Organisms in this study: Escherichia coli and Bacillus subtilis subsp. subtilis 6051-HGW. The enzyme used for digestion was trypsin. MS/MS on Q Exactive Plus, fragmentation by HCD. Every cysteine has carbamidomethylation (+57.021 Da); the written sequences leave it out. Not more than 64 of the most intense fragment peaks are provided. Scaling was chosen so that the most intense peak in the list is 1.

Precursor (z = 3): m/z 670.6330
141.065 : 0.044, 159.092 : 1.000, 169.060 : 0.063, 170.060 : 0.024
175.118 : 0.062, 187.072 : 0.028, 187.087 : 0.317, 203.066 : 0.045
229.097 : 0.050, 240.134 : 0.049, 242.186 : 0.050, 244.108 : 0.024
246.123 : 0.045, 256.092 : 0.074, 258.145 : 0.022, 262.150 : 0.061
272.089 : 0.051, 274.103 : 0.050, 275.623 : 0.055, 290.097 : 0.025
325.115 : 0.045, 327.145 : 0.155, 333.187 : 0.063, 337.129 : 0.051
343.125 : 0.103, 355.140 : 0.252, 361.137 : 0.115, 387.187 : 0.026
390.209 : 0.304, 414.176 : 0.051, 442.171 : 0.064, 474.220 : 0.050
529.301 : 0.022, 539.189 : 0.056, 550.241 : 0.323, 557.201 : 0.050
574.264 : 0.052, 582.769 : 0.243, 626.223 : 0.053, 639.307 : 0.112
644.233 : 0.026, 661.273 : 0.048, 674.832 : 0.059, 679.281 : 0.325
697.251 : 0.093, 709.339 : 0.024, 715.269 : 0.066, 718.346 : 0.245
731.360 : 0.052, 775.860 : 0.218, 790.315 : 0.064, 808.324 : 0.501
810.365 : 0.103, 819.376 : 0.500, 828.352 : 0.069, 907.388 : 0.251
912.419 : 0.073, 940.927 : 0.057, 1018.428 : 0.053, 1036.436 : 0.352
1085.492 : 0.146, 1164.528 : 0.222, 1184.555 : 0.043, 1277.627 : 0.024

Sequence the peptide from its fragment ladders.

Precursor m/z 670.6330 at 3+ works out to 2008.877 Da neutral mass.

y series, C-terminal end first, starting from the mass of water plus a proton (19.018):
y1 175.118: +156.100 = R
y2 262.150: +87.032 = S
y3 333.187: +71.037 = A
y4 390.209: +57.022 = G
y5 550.241: +160.032 = C(+57.02)
y6 679.281: +129.040 = E
y7 808.324: +129.043 = E
y8 907.388: +99.064 = V
y9 1036.436: +129.048 = E
y10 1164.528: +128.092 = K
y11 1277.627: +113.099 = L/I
Delta mass, final y ion to intact peptide (MH+): 732.26 = a gap of unknown composition

So far the sequence reads <gap 732.26>LKEVEECGASR, with masses in place of the unread parts. Each L may be isoleucine.

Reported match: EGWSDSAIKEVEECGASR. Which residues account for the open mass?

EGWSDSA weighs 732.271, for the gap of 732.26.
Peptide mass: 2008.880 Da (calculated).

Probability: 0.99
Peak assignments: 159.092: Imm-W; 808.324: y_7; 819.376: y_15 2+; 1036.436: y_9; 679.281: y_6; 550.241: y_5; 390.209: y_4; 355.140: b_3-H2O; 907.388: y_8; 718.346: y_13 2+; 582.769: y_10 2+; 1164.528: y_10; 775.860: y_14 2+; 1085.492: b_10-H2O; 361.137: int SDSA; 639.307: y_11 2+; 810.365: y_15-H2O 2+; 256.092: int DSA-H2O; 912.419: y_16 2+; 828.352: b_8-H2O; 715.269: b_7-H2O; 442.171: b_4-H2O; 790.315: y_7-H2O; 333.187: y_3; 169.060: b_2-H2O; 175.118: y_1; 262.150: y_2; 674.832: y_12 2+; 940.927: y_17 2+; 275.623: y_5 2+; 1018.428: y_9-H2O; 574.264: y_10-NH3 2+; 272.089: int SDS-H2O; 274.103: int DSA; 557.201: b_5-H2O; 242.186: int IK; 240.134: int KE-H2O; 661.273: y_6-H2O; 203.066: int SD; 1184.555: b_11-H2O; 187.072: b_2; 387.187: int DSAI; 644.233: b_6-H2O; 290.097: int SDS; 244.108: int GW; 1277.627: y_11; 709.339: y_13-H2O 2+; 258.145: int KE